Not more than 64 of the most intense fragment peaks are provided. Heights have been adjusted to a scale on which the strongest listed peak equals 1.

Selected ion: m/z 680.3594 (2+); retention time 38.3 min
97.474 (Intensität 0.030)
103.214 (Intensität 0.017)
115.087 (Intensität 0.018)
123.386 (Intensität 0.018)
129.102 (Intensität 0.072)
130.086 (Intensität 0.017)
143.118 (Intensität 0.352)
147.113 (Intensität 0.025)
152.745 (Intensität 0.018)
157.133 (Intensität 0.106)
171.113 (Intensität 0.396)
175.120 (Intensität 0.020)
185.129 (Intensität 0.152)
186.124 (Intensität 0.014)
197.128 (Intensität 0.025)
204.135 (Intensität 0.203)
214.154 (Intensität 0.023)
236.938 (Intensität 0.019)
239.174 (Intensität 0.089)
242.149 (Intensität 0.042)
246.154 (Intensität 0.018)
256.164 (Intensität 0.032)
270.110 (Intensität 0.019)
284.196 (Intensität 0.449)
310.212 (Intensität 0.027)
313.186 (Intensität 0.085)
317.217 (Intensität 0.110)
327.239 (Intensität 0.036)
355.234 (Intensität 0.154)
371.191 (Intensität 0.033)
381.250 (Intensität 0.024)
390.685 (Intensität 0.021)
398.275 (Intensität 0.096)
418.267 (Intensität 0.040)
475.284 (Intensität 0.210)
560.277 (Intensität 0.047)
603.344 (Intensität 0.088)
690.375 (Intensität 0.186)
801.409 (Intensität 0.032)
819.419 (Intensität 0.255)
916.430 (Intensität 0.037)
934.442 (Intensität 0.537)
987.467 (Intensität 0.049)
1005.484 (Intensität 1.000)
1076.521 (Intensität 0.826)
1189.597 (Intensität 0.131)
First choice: GILAADESQGTIGK
Confidence: 99%
Molecular formula: C57H98N16O22
Calculated mass: 1358.7042 Da
Error: +0.1 ppm
Explained intensity: 89%
Bonds covered: 12 of 13
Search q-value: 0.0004
Neutral mass: 1358.704 Da
Order taken from the database: G1-I2
Annotated peaks: y_1-H2O (129.102), y_1-NH3 (130.086), a_2 (143.118), y_1 (147.113), int(LA-CO) (157.133), b_2 (171.113), int(LA) (185.129), y_2-H2O (186.124), y_2 (204.135), int(LAA) (256.164), b_3 (284.196), y_3 (317.217), a_4 (327.239), b_4 (355.234), int(LAAD) (371.191), y_4 (418.267), y_5 (475.284), y_6 (603.344), y_7 (690.375), y_8-H2O (801.409), y_8 (819.419), y_9-H2O (916.430), y_9 (934.442), y_10-H2O (987.467), y_10 (1005.484), y_11 (1076.521), y_12 (1189.597)

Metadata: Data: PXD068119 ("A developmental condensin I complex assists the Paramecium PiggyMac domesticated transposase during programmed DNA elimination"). The sample is from Paramecium tetraurelia. For digestion, trypsin was used. Data were collected on timsTOF Pro 2.